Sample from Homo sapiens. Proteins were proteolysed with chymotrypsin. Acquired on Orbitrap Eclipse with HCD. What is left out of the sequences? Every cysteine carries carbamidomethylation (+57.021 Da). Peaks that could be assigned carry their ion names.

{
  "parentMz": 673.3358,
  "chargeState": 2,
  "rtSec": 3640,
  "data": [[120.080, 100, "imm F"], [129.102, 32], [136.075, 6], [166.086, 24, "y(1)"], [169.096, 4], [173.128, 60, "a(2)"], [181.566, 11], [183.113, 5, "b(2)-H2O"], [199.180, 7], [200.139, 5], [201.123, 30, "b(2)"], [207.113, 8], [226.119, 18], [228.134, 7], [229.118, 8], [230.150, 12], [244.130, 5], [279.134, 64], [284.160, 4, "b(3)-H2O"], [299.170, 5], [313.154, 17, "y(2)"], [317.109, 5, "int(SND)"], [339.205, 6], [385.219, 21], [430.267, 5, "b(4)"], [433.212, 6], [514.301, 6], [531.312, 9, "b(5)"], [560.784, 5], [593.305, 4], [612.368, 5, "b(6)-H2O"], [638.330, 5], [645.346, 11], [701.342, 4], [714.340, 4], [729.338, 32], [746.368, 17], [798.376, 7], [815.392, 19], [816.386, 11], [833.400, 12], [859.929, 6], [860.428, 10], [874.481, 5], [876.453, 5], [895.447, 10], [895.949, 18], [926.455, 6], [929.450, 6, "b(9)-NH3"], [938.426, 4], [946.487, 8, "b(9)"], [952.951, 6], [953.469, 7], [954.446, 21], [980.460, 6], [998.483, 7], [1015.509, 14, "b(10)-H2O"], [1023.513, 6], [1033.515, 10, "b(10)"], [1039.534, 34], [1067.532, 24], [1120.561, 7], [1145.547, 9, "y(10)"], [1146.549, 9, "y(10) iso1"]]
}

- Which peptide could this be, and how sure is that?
    TVTKTVSNDSFF: 99%

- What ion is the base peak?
  The ion imm F accounts for m/z 120.080: the immonium ion of phenylalanine.

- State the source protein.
  Nucleosome assembly protein 1-like 1 (NAP1L1, P55209), residues 287 to 298.

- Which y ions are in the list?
  y1, y2 and y10.